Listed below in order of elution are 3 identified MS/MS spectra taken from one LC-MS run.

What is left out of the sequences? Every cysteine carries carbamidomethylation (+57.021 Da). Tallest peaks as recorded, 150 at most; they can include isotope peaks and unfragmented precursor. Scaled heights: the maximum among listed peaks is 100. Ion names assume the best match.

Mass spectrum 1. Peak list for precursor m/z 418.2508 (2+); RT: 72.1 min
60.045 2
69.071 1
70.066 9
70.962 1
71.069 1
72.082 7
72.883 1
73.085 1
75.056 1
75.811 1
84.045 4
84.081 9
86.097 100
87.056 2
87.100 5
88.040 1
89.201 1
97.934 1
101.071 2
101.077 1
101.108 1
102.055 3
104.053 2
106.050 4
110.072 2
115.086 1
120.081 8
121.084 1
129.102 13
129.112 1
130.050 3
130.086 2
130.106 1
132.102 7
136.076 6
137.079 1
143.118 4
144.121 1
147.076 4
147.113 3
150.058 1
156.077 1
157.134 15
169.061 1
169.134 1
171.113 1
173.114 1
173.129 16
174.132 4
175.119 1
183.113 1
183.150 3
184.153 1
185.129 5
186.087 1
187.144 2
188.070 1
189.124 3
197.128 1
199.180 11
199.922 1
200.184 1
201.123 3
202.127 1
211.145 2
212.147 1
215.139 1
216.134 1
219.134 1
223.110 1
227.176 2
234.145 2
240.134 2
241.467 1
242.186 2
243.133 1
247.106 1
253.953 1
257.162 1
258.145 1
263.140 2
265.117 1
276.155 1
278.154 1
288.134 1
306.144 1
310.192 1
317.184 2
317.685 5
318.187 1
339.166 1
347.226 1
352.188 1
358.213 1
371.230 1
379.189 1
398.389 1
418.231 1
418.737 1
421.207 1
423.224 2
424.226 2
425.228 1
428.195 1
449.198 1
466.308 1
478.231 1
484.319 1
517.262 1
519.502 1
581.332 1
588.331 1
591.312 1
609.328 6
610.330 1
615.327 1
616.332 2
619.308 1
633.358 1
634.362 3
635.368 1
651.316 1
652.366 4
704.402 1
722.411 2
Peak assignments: 86.097 (immonium L/I); 199.180 (a2); 84.081 (immonium K-NH3); 132.102 (y1); 609.328 (y5); 136.076 (immonium Y); 87.100 (immonium L/I isotope); 84.045 (immonium E-H2O); 189.124 (y2); 102.055 (immonium E); 722.411 (y6); 227.176 (b2); 242.186 (internal LK); 234.145 (b4-NH3^2+); 240.134 (internal KE-H2O); 371.230 (internal LKE); 258.145 (internal KE); 421.207 (internal KEY); 610.330 (y5 isotope); 704.402 (b6); 352.188 (y3); 101.108 (immonium K); 200.184 (a2 isotope); 171.113 (y2-H2O); 478.231 (internal KEYG); 484.319 (b4); 466.308 (b4-H2O); 591.312 (y5-H2O); 137.079 (immonium Y isotope)
Ranked matches:
#1 LLKEYGL (confidence 0.90)
Modified residues: none
Bonds covered: 5 of 6
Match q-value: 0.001
Organism: Nematostella vectensis

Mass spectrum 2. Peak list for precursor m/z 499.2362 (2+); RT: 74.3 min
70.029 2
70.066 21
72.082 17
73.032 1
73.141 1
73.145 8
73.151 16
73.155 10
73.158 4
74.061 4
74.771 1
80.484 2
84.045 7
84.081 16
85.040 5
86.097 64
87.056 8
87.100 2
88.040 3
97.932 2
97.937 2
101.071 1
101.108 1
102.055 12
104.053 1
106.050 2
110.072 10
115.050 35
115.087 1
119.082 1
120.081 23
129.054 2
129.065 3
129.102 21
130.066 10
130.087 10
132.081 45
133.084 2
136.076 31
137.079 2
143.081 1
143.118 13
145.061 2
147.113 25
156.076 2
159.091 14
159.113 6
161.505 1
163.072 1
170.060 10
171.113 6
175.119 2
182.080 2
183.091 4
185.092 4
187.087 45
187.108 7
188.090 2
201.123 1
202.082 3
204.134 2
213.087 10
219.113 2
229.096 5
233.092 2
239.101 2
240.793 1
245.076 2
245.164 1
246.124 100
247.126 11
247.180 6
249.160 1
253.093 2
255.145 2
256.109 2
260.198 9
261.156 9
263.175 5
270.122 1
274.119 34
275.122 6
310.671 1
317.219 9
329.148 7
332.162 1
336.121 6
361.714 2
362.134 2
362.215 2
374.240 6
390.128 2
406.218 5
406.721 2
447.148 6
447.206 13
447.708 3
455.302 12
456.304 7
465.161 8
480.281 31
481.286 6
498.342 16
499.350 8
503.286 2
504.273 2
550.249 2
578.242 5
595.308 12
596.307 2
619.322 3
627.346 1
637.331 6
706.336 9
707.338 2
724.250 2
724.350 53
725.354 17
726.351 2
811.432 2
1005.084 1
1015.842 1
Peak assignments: 246.124 (a2); 86.097 (immonium L/I); 724.350 (y6); 274.119 (b2); 480.281 (y4); 136.076 (immonium Y); 147.113 (y1); 129.102 (y1-H2O); 725.354 (y6 isotope); 84.081 (immonium K-NH3); 159.091 (immonium W); 447.206 (y7-NH3^2+); 143.118 (internal GI-CO); 595.308 (y5); 102.055 (immonium E); 247.126 (a2 isotope); 130.087 (y1-NH3); 317.219 (y3); 706.336 (y6-H2O); 260.198 (y2); 465.161 (internal EDYG); 84.045 (immonium E-H2O); 481.286 (y4 isotope); 336.121 (internal DYG); 171.113 (internal GI); 275.122 (b2 isotope); 447.708 (y7-NH3^2+ isotope); 88.040 (immonium D); 707.338 (y6-H2O isotope); 596.307 (y5 isotope); 256.109 (b2-H2O); 726.351 (y6 2nd isotope); 137.079 (immonium Y isotope); 245.076 (internal ED); 87.100 (immonium L/I isotope); 101.108 (immonium K)
Ranked matches:
#1 SWEDYGIK (confidence 0.99)
Modified residues: none
Bonds covered: 6 of 7
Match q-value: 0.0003
Organism: Nematostella vectensis

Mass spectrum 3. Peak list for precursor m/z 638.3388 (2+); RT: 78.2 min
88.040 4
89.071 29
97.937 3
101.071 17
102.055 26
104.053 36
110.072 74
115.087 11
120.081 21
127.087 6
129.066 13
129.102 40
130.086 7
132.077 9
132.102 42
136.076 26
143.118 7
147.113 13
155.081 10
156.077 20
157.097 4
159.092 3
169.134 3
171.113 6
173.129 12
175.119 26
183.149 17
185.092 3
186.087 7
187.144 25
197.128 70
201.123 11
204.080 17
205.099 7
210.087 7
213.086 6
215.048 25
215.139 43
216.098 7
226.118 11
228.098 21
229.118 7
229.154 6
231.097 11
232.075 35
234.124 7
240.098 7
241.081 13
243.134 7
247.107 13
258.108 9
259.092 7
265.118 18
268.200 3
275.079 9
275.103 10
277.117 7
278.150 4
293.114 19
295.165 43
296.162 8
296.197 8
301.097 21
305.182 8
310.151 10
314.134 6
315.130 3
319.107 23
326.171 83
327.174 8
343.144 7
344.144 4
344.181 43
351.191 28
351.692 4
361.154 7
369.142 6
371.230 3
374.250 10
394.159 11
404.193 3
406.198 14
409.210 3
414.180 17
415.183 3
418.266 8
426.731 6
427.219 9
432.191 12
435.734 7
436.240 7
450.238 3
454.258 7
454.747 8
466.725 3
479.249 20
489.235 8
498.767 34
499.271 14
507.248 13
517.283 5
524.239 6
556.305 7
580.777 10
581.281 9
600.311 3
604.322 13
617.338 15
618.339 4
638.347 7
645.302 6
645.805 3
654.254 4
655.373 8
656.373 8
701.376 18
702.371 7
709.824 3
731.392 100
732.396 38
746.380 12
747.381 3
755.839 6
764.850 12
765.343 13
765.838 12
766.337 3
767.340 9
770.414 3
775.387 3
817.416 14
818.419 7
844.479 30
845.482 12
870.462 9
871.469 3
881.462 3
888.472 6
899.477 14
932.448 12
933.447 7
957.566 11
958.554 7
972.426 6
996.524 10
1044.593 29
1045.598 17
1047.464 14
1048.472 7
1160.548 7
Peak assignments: 731.392 (y7); 129.102 (y1-H2O); 732.396 (y7 isotope); 232.075 (b2); 844.479 (y8); 1044.593 (y10); 102.055 (immonium E); 319.107 (b3); 301.097 (b3-H2O); 414.180 (b4-H2O); 1045.598 (y10 isotope); 204.080 (a2); 147.113 (y1); 845.482 (y8 isotope); 432.191 (b4); 201.123 (y2-NH3); 957.566 (y9); 305.182 (y3); 418.266 (y4); 130.086 (y1-NH3); 415.183 (b4-H2O isotope); 404.193 (a4)
Ranked matches:
#1 ACSLLPSELSAK (confidence 0.90)
Modified residues: only the fixed ones
Bonds covered: 7 of 11
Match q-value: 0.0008
Organism: Nematostella vectensis

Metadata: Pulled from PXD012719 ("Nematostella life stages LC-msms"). The sample originates from Nematostella vectensis. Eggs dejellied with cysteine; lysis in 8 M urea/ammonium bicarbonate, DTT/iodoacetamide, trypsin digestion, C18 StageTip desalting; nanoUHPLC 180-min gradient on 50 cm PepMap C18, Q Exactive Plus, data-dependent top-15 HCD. enzyme=trypsin. Frag. method: HCD.